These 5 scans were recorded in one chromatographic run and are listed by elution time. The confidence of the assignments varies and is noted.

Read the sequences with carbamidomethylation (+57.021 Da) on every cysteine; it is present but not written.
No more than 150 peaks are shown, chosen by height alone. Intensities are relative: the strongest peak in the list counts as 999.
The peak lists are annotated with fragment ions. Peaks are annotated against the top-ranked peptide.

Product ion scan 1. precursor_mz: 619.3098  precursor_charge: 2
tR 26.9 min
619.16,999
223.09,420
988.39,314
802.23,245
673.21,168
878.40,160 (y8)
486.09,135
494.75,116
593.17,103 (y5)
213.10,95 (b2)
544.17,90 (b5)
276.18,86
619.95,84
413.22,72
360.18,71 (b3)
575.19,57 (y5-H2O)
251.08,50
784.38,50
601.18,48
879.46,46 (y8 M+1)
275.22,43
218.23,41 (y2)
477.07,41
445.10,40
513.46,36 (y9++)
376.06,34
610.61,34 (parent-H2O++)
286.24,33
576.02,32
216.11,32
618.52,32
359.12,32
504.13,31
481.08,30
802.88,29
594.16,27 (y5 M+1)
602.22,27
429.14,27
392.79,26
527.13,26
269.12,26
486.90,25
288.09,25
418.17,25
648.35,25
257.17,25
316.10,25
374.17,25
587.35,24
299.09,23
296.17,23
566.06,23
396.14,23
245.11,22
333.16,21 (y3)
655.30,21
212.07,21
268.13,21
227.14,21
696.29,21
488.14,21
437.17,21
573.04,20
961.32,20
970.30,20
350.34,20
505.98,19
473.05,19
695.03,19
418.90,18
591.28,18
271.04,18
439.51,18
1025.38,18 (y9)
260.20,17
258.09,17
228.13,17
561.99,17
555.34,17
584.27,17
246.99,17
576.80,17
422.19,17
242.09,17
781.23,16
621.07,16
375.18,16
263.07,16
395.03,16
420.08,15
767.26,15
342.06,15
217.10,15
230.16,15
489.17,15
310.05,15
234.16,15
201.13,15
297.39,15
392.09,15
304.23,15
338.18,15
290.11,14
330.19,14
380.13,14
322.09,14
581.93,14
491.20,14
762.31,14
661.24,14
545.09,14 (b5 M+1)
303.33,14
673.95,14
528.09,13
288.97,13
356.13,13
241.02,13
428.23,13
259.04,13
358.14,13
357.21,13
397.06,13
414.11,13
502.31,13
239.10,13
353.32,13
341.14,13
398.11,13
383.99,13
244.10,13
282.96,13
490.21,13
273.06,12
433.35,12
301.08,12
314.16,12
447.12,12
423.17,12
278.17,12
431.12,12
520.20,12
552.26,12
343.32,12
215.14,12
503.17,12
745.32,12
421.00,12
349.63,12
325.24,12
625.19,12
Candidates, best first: {"IVM(+15.99)PSTPYDAK": 0.99}
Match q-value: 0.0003
Species: Bacillus subtilis

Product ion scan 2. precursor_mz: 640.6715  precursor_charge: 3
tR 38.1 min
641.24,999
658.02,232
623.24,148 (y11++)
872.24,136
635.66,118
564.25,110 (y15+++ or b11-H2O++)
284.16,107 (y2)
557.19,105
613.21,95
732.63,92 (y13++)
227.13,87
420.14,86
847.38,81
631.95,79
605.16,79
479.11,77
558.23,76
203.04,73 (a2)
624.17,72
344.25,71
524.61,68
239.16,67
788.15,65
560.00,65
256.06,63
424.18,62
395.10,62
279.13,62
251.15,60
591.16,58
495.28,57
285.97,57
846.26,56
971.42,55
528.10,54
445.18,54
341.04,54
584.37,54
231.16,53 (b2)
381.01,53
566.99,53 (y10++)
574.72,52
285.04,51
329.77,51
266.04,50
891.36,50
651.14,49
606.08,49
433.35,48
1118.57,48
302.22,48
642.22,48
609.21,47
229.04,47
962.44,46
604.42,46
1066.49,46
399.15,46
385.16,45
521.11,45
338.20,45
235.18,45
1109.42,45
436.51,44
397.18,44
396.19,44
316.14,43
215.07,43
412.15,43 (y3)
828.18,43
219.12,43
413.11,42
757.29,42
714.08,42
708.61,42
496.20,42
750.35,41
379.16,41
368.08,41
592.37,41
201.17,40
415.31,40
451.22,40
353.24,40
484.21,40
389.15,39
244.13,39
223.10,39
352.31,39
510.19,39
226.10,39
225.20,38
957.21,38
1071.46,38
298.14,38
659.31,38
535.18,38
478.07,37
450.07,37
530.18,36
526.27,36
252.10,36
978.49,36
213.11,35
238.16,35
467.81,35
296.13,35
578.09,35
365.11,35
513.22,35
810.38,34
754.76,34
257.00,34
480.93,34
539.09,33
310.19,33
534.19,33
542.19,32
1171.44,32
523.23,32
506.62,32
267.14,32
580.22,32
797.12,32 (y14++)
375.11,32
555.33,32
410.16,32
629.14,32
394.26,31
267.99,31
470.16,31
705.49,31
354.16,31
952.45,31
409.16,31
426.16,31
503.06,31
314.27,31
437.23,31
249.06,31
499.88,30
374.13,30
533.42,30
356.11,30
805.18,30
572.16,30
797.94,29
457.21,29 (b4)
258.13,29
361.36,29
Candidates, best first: {"TEPEFAIGQTAHLIQHK": 0.90}
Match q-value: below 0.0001
Species: Bacillus subtilis

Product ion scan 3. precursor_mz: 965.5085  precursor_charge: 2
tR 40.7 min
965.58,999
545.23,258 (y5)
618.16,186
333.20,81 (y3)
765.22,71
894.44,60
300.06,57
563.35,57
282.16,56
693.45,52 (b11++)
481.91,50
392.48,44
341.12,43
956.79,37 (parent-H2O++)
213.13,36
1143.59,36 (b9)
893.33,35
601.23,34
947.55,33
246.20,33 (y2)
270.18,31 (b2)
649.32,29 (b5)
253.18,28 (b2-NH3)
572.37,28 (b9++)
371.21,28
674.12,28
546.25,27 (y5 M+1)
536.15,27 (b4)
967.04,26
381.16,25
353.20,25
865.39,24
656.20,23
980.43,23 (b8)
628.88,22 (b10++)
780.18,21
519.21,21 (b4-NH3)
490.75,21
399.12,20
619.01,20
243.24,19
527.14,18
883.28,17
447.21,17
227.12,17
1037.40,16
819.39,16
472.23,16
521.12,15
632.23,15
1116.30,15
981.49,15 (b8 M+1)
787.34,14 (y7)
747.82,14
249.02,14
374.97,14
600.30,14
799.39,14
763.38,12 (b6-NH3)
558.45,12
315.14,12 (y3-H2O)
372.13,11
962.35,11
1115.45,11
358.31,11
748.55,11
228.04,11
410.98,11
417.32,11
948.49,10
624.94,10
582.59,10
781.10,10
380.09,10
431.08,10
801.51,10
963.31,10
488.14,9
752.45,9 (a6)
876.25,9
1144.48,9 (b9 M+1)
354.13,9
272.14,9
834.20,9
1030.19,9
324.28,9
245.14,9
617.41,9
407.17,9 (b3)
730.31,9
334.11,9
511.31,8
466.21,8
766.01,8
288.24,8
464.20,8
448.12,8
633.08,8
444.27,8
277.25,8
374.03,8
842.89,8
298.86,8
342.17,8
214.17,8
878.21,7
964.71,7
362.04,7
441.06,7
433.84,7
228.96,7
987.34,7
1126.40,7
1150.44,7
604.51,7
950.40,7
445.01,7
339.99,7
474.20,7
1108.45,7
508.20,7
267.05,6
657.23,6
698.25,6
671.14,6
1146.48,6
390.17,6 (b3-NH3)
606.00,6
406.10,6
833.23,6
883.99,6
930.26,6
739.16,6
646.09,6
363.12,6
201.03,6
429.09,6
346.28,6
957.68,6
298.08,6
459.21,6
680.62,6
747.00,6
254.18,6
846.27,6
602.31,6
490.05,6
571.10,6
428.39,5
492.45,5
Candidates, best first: {"LRHEIMLSYLEPDSVK": 0.99}
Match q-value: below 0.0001
Species: Bacillus subtilis

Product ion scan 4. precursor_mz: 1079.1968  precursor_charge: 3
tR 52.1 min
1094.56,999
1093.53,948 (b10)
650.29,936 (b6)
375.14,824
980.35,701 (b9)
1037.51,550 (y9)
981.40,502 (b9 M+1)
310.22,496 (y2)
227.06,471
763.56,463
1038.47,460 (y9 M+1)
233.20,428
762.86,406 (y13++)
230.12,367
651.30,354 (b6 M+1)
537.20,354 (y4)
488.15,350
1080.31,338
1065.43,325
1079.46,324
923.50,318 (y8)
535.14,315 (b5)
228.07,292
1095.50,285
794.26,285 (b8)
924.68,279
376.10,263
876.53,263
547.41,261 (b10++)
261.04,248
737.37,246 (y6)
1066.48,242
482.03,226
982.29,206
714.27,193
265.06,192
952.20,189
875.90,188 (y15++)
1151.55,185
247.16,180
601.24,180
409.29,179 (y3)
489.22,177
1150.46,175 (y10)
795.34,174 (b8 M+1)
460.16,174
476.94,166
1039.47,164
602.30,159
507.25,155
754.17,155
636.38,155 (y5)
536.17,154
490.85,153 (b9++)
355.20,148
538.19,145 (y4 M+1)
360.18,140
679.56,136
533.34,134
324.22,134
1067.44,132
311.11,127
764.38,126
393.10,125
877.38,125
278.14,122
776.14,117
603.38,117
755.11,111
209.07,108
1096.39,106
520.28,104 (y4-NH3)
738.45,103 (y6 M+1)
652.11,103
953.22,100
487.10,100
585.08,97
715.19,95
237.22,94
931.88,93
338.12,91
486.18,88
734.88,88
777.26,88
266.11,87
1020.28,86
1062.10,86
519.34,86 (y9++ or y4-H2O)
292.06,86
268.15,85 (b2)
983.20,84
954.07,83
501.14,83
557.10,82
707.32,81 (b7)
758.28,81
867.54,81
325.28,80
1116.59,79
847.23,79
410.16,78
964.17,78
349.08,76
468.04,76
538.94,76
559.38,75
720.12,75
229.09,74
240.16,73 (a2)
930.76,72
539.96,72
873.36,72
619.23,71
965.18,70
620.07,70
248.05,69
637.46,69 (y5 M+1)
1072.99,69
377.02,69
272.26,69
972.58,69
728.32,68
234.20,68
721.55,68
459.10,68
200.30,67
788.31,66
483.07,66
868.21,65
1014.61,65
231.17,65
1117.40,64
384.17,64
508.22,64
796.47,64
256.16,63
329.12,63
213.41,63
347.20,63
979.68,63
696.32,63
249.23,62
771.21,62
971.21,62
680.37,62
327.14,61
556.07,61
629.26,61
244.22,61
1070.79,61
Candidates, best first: {"(-17.03)-QRGPIDGSWIYTQPEPYNINGETVQVYK": 0.99}
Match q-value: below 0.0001
Species: Bacillus subtilis

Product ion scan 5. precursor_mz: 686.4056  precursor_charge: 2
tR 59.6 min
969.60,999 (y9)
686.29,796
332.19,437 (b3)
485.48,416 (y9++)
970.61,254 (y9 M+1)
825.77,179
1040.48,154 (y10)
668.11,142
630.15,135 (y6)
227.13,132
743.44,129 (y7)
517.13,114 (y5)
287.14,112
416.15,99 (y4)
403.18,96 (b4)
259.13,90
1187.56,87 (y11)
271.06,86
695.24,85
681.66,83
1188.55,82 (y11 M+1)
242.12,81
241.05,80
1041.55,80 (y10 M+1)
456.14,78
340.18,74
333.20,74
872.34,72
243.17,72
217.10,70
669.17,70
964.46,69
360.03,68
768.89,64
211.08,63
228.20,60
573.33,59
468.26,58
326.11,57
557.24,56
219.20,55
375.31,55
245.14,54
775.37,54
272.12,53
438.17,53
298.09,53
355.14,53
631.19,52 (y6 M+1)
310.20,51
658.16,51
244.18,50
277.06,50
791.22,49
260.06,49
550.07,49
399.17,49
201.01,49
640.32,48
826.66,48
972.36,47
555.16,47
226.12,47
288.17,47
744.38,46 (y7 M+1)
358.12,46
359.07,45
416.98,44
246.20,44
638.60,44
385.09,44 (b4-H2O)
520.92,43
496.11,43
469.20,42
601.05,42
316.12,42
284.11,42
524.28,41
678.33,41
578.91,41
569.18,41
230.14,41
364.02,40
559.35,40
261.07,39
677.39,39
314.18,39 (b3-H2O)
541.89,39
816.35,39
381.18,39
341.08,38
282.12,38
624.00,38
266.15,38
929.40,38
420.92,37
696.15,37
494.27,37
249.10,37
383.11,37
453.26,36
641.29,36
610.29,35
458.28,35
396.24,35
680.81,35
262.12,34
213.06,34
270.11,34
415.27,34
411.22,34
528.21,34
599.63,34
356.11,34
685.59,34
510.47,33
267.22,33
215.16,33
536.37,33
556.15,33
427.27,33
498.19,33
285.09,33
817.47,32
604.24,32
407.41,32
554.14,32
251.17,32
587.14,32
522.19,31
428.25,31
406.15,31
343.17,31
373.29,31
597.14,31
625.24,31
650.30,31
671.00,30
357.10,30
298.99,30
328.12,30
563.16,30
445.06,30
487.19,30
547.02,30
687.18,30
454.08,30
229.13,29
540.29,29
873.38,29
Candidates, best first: {"ALFAPELLTGLAR": 0.50, "ALFAPEIITGLAR": 0.50}

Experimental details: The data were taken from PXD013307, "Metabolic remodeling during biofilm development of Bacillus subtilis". Sampled organism(s): Bacillus subtilis subsp. subtilis NCIB 3610 = ATCC 6051 = DSM 10. The sample: strain: NCIB 3610; material: pellicle biofilm cells; time: 32 h. Proteins were digested with trypsin. The fragments were produced by HCD. Fragment masses are of low resolution, good to about 0.5 m/z.